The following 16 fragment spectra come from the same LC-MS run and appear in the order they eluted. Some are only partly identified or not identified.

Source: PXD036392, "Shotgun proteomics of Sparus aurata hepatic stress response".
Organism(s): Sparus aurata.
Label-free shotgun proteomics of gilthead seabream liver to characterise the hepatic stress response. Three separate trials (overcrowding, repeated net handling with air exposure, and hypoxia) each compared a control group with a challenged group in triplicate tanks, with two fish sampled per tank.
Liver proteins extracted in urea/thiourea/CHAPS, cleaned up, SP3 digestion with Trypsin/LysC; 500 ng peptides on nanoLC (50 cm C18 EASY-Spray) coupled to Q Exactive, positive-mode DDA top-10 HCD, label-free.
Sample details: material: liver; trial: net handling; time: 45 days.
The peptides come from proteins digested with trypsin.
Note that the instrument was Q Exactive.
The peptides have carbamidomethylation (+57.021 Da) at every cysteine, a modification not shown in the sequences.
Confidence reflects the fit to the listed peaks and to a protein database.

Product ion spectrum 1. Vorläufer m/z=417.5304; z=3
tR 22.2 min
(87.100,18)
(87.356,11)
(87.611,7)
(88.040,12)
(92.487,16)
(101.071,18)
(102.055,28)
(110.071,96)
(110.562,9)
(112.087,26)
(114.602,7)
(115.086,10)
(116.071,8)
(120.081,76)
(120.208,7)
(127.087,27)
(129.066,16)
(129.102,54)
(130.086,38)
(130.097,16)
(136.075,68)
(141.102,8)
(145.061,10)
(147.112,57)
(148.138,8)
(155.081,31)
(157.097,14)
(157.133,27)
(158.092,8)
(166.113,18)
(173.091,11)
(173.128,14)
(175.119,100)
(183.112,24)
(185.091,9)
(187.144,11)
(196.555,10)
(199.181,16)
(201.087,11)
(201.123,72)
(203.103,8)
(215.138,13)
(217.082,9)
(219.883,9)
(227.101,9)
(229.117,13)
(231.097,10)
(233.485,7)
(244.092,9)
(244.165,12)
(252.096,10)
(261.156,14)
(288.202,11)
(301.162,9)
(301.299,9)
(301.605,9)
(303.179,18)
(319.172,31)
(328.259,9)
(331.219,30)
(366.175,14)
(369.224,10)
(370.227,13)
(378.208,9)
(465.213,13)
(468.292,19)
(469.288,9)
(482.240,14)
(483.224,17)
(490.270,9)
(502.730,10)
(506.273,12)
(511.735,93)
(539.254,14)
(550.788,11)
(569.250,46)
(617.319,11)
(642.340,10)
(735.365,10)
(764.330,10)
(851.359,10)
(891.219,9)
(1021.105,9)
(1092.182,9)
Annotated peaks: [(175.119, "y1"), (511.735, "y9++"), (201.123, "a2"), (136.075, "Imm-Y"), (569.250, "y10++"), (331.219, "y2"), (112.087, "Imm-R-NH3"), (166.113, "y2++"), (483.224, "y8++"), (229.117, "b2"), (88.040, "Imm-D"), (851.359, "y7-NH3"), (764.330, "y6-NH3"), (502.730, "y9-H2O++"), (158.092, "y1-NH3")]
Rank 1: LDGPSGYDDRR
Conf.: 98%
Alternatives: none close
Mods: none
Chemical formula: C51H79N17O20
Species: Sparus aurata

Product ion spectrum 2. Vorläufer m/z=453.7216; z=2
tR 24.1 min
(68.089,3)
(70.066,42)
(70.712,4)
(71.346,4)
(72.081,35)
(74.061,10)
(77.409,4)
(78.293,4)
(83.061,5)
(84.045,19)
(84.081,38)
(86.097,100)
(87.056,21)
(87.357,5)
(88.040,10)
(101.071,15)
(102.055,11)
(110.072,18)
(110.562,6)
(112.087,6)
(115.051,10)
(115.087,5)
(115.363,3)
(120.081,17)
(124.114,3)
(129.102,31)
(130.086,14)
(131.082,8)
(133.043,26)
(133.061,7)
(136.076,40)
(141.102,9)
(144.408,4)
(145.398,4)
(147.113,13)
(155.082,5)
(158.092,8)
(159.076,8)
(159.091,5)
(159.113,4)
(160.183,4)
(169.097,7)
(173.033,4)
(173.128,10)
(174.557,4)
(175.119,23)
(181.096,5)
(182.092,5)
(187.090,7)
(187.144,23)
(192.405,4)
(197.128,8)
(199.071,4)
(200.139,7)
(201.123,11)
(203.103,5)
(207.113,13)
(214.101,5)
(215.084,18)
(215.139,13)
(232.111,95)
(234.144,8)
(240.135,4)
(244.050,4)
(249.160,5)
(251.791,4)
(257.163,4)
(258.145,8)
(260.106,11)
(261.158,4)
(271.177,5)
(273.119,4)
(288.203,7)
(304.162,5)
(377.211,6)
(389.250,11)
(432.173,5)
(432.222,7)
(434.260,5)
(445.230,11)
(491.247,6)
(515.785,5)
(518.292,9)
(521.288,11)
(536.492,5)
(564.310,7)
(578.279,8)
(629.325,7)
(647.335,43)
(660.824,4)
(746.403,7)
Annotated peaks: [(86.097, "Imm-L/I"), (232.111, "a2"), (647.335, "y5"), (72.081, "Imm-V"), (133.043, "a1"), (175.119, "y1"), (84.045, "Imm-E-H2O"), (389.250, "y3"), (260.106, "b2"), (102.055, "Imm-E"), (74.061, "Imm-T"), (518.292, "y4"), (158.092, "y1-NH3"), (746.403, "y6"), (629.325, "y5-H2O"), (288.203, "y2"), (112.087, "Imm-R-NH3"), (271.177, "y2-NH3")]
Rank 1: CVEETLR
Conf.: 99%
Alternatives: none close
Mods: only the fixed ones
Chemical formula: C36H63N11O14S
Species: Sparus aurata

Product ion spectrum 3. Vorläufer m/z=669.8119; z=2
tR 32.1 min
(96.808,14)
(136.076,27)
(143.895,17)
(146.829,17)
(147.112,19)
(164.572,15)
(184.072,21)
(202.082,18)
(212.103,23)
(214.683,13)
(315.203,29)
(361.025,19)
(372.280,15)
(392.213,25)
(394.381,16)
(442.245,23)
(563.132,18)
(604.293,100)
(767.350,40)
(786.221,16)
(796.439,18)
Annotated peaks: [(604.293, "y6"), (767.350, "y7"), (136.076, "Imm-Y"), (392.213, "y4"), (184.072, "b2-H2O"), (147.112, "y1"), (202.082, "b2")]
Rank 1: NSEGALYPDGTSK
Conf.: 90%
Alternatives: none close
Mods: none
Chemical formula: C56H87N15O23
Species: Sparus aurata

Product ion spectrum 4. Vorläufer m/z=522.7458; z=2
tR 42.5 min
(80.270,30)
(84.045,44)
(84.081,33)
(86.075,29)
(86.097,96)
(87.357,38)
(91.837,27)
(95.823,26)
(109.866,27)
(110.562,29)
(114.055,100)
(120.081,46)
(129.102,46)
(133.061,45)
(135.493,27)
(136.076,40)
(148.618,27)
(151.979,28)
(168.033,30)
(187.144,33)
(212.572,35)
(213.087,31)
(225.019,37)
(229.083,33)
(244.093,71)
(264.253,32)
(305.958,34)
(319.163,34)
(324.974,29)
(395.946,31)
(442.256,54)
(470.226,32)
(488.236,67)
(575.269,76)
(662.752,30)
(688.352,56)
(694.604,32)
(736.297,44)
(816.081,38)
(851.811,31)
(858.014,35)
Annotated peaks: [(114.055, "b1"), (86.097, "Imm-L/I"), (575.269, "y5"), (488.236, "y4"), (688.352, "y6"), (129.102, "y1-H2O"), (84.045, "Imm-E-H2O"), (84.081, "Imm-K-NH3"), (229.083, "b2"), (470.226, "b4")]
Rank 1: [Acetyl]-ADQLSPDEK
Conf.: 99%
Alternatives: none close
Mods: acetylation on the N-terminus
Chemical formula: C43H69N11O19
Species: Sparus aurata

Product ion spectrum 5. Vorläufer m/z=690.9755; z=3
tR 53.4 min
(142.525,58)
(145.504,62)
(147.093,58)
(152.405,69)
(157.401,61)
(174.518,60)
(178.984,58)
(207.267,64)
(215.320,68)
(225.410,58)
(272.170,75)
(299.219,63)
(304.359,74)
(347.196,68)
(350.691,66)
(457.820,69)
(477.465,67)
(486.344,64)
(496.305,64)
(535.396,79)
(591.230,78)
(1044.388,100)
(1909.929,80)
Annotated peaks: [(1044.388, "y8"), (591.230, "y9++")]
Rank 1: GVELTGVYAHCGNTYNCR
Conf.: 60%
Alternatives: none of these 40%

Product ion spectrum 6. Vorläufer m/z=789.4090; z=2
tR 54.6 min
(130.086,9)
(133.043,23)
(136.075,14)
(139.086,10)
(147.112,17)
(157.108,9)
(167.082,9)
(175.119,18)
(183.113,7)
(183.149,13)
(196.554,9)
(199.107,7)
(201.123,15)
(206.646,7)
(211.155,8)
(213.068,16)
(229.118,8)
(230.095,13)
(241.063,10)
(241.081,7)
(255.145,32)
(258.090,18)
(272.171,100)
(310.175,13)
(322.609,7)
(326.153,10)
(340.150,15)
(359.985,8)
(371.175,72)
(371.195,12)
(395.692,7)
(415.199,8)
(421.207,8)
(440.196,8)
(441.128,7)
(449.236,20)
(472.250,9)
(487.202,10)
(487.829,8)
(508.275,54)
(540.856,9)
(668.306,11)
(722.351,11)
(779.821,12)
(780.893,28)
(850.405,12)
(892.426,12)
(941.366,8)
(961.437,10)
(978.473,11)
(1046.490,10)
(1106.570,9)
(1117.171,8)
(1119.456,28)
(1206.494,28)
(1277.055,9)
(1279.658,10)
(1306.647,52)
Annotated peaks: [(272.171, "y2"), (1306.647, "b11"), (255.145, "y2-NH3"), (780.893, "precursor-NH3++"), (133.043, "Imm-C(cam)"), (175.119, "y1"), (136.075, "Imm-Y"), (892.426, "b7"), (1046.490, "y9"), (1106.570, "b9"), (472.250, "y4"), (157.108, "y1-H2O")]
Rank 1: RVLYACELTAEPR
Conf.: 90%
Alternatives: none close
Mods: only the fixed ones
Chemical formula: C68H112N20O21S
Another precursor seems to contribute: CPLSGACYCPTYK/2 at m/z 788.83, with y1 147.112, b2 258.090, y2 310.175, b3 371.175, y4 508.275, y5 668.306, y9 1119.456, y10 1206.494

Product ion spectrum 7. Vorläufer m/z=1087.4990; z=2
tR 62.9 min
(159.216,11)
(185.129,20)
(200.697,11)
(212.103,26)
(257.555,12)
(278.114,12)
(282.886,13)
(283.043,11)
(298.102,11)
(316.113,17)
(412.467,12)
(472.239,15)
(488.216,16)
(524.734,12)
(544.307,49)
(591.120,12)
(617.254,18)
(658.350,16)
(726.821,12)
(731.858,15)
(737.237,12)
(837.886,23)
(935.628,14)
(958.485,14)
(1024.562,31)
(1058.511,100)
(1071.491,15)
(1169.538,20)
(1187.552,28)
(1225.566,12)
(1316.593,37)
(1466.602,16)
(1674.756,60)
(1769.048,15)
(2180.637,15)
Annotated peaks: [(1058.511, "y10"), (1674.756, "y15"), (544.307, "y5"), (1316.593, "y12"), (1187.552, "y11"), (212.103, "int. PN"), (837.886, "y15++"), (1169.538, "y11-H2O"), (185.129, "b2"), (617.254, "int. PNFEE"), (316.113, "int. AED"), (488.216, "int. PNFE"), (658.350, "y6"), (298.102, "int. AED-H2O")]
Rank 1: LAEDAPNFEEPSSENPATQK
Conf.: 90%
Alternatives: none close
Mods: none
Chemical formula: C92H140N24O37
Species: Sparus aurata

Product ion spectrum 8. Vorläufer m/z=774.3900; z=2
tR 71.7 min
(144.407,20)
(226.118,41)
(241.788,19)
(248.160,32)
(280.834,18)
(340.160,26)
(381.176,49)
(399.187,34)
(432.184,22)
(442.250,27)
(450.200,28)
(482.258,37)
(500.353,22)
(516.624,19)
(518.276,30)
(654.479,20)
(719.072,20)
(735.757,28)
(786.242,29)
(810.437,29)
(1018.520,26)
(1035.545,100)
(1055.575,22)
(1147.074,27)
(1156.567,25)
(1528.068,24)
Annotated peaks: [(1035.545, "y9"), (381.176, "b4-H2O"), (226.118, "int. PQ"), (482.258, "y4"), (399.187, "b4"), (248.160, "y2"), (518.276, "y9++"), (810.437, "y7"), (1018.520, "y9-NH3"), (340.160, "int. NPQ")]
Rank 1: [Gln->pyro-Glu]-QSVTNPQNTLYATK
Conf.: 90%
Alternatives: none close
Mods: cyclisation to pyroglutamate on the N-terminus
Chemical formula: C67H106N18O24

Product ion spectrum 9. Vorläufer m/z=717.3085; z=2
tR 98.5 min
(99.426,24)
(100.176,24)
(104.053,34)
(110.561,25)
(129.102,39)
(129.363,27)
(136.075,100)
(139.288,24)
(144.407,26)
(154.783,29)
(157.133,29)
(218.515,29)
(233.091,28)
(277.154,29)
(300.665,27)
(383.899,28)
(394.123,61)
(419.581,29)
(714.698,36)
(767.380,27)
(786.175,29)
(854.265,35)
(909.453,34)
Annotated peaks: [(136.075, "Imm-Y"), (394.123, "b3"), (129.102, "y1-H2O"), (104.053, "Imm-M"), (909.453, "y9"), (767.380, "y7")]
Rank 1: YDDMAAAMMSVTK
Conf.: 90%
Alternatives: none close
Mods: none
Chemical formula: C59H96N14O21S3
Species: Sparus aurata

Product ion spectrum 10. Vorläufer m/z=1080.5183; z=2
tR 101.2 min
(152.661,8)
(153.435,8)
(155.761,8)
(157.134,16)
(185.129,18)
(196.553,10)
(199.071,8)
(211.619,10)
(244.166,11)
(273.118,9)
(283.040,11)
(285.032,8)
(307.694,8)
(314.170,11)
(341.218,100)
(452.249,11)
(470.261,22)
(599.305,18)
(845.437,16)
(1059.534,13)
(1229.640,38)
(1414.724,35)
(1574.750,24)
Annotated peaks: [(341.218, "y3"), (1229.640, "y11"), (1414.724, "y14"), (1574.750, "y15"), (470.261, "y4"), (599.305, "y5"), (185.129, "b2"), (845.437, "y7"), (157.134, "a2"), (1059.534, "y9"), (452.249, "y4-H2O"), (244.166, "y2"), (314.170, "b3"), (273.118, "int. SGQ")]
Rank 1: ALESGQCGGAGLDVFVEEPPK
Conf.: 99%
Alternatives: none close
Mods: only the fixed ones
Chemical formula: C93H146N24O33S
Species: Sparus aurata

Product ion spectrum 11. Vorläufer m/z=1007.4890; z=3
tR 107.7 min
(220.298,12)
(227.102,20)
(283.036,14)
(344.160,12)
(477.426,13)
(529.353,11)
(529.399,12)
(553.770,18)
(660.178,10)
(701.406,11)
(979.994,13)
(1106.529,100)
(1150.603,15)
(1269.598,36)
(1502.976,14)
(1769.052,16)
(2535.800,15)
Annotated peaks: [(1106.529, "y10"), (1269.598, "y11"), (227.102, "int. PE"), (553.770, "y10++"), (1150.603, "b11")]
Rank 1: AVLPLTSPDQQPSASCVYPEISSTSTER
Conf.: 60%
Alternatives: none of these 40%

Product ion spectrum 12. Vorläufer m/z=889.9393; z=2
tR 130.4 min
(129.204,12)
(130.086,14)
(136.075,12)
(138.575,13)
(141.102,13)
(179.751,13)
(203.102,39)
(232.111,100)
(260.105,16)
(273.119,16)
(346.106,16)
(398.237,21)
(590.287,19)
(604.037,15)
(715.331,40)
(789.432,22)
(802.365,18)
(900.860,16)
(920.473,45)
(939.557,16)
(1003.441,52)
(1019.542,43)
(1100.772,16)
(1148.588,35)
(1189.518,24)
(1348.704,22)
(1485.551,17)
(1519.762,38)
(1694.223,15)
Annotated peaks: [(232.111, "a2"), (920.473, "y8"), (1019.542, "y9"), (1519.762, "y14"), (1148.588, "y10"), (1348.704, "y12"), (789.432, "y7"), (260.105, "b2"), (130.086, "y1-NH3")]
Rank 1: CVGNSLEVMESLEALK
Conf.: 90%
Alternatives: none close
Mods: only the fixed ones
Chemical formula: C74H127N19O27S2
Species: Sparus aurata
Another precursor seems to contribute: DM[Oxidation]TLLWGSGSPPCWR/2 at m/z 889.90, with b5 590.287, y5 715.331, y6 802.365, y9 1003.441, y10 1189.518

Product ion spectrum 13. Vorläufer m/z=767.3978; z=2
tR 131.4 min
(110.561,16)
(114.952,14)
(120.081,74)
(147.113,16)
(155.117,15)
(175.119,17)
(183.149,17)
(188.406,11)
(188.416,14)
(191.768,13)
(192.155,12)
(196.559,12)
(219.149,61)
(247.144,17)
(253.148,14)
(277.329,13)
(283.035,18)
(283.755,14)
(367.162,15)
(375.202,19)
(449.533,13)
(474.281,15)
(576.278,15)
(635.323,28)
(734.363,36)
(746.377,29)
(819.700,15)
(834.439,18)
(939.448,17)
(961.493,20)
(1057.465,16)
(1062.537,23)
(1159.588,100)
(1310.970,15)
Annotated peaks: [(1159.588, "y10"), (120.081, "Imm-F"), (219.149, "a2"), (734.363, "y5"), (635.323, "y11-H2O++"), (1062.537, "y9"), (961.493, "y8"), (375.202, "b3"), (247.144, "b2"), (175.119, "y1"), (474.281, "y3")]
Rank 1: FVQPTGAVMEWLR
Conf.: 99%
Alternatives: none close
Mods: none
Chemical formula: C71H108N18O18S
Species: Sparus aurata

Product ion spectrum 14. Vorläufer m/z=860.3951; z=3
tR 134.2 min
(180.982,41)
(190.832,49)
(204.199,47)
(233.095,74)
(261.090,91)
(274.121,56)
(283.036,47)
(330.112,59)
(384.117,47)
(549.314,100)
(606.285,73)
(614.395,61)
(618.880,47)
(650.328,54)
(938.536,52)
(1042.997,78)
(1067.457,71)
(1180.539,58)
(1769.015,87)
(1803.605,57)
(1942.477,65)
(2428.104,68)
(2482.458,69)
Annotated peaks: [(549.314, "y5"), (261.090, "b2"), (1042.997, "y17++"), (233.095, "a2"), (606.285, "int. PIEEH"), (1067.457, "y9"), (330.112, "b3-H2O"), (1180.539, "y10")]
Rank 1: MESFPIEEHWIIECNDGVFAR
Conf.: 90%
Alternatives: none close
Mods: only the fixed ones
Chemical formula: C115H167N29O35S2
Species: Sparus aurata

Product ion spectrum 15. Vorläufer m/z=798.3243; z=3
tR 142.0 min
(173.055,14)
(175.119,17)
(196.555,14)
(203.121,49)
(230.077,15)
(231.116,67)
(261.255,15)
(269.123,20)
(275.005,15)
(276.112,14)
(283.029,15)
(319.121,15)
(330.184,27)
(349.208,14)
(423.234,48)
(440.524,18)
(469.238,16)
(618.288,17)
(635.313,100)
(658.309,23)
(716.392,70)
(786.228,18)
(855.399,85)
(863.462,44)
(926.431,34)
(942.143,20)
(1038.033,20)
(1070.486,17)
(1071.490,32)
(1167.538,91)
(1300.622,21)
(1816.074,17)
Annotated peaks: [(635.313, "y5"), (1167.538, "y11"), (855.399, "y7"), (423.234, "y3"), (926.431, "y8"), (618.288, "y5-NH3"), (1070.486, "y10"), (175.119, "y1"), (230.077, "b3"), (173.055, "b2")]
Rank 1: DGGDYEGWCWPGSAGYPDFTR
Conf.: 90%
Alternatives: none close
Mods: only the fixed ones
Chemical formula: C107H137N27O35S
Species: Sparus aurata
Another precursor seems to contribute: VMVIPSLSEAEAANLFPNGVTTK/3 at m/z 796.75, with b2 231.116, b3 330.184, y3 349.208, y7 716.392, y8 863.462

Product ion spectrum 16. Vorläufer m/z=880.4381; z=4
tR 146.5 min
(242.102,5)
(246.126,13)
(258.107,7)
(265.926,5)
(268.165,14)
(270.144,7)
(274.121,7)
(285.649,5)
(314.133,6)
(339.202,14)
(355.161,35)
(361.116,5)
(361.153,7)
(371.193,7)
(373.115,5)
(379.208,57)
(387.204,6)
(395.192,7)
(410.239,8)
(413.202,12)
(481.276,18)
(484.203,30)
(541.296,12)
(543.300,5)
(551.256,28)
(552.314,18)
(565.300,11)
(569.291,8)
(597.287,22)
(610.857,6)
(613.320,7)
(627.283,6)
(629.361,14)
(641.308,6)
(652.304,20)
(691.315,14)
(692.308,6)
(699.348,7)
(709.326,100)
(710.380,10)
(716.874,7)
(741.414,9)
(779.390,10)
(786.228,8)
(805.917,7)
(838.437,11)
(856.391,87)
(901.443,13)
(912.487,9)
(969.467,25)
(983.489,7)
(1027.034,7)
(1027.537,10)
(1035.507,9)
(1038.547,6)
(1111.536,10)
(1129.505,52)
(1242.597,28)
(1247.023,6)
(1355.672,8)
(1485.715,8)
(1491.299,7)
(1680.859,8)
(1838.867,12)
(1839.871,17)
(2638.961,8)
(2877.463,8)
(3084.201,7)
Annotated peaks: [(709.326, "y7"), (856.391, "y8"), (379.208, "y3"), (1129.505, "y10"), (355.161, "int. PEQ"), (484.203, "int. PEQE"), (1242.597, "y11"), (551.256, "y5"), (969.467, "y9"), (597.287, "int. PEQEL"), (652.304, "y6"), (481.276, "int. PLGAAA"), (1839.871, "y16 M+1"), (339.202, "b3-H2O"), (268.165, "int. PLG"), (691.315, "y7-H2O"), (246.126, "int. LC-CO"), (413.202, "int. PESV"), (1838.867, "y16"), (565.300, "b5-H2O"), (1111.536, "b10-H2O"), (1680.859, "b17"), (1355.672, "y12"), (410.239, "int. PLGAA"), (361.153, "int. SLC"), (613.320, "int. PESVSL"), (258.107, "int. EQ"), (274.121, "int. LC"), (371.193, "int. QEL"), (314.133, "int. PES"), (387.204, "int. LLC")]
Rank 1: EVKPESVSLCPLGAAAAPEQELLCIFGTGDFGR
Conf.: 90%
Alternatives: none close
Mods: only the fixed ones
Chemical formula: C154H244N40O50S2
Species: Sparus aurata